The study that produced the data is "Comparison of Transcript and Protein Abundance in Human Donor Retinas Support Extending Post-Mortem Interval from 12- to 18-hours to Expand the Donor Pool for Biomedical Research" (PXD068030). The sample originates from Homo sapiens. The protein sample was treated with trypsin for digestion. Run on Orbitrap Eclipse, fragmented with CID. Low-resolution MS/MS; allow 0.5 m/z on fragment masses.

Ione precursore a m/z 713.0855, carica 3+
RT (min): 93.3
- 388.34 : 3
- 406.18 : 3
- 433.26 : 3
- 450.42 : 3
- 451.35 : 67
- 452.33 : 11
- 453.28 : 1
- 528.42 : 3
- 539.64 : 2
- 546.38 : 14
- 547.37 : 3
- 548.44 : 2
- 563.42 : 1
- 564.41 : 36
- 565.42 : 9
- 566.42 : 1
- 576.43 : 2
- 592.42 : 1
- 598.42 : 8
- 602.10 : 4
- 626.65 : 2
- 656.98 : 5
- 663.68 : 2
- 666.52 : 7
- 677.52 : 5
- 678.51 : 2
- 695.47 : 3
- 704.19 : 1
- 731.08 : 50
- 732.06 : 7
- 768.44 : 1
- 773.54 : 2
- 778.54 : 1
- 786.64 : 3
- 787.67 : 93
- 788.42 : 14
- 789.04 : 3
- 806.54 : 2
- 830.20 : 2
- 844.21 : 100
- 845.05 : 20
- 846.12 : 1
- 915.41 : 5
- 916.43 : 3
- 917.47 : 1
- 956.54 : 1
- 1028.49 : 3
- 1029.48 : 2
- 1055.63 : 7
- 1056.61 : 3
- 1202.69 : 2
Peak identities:
844.21: b12^2+
787.67: b11^2+
451.35: y1
731.08: b10^2+
564.41: y2
788.42: y11-NH3^2+ or y4-H2O
546.38: b2
452.33: y1 M+1
565.42: y2 M+1
666.52: b9^2+
1055.63: b7
677.52: y3
602.10: b8^2+
695.47: y9-H2O^2+
1056.61: b7 M+1
433.26: b1
806.54: y4
1202.69: b8
678.51: y3 M+1
956.54: b6
Peptide: [TMTpro]-QIPSPEVFEELIK[TMTpro] (confidence 0.99)
Modified residues: a TMTpro tag on the N-terminus and a TMTpro tag on K13
Calculated monoisotopic mass: 2136.2328 Da
Bonds covered: 9 of 12
Source protein: Retinol-binding protein 3 (RBP3, P10745)
Protein positions: 1018-1030
Organism: Homo sapiens
Peptide ends: one end was not made by the enzyme
Order taken from the database: P3-E6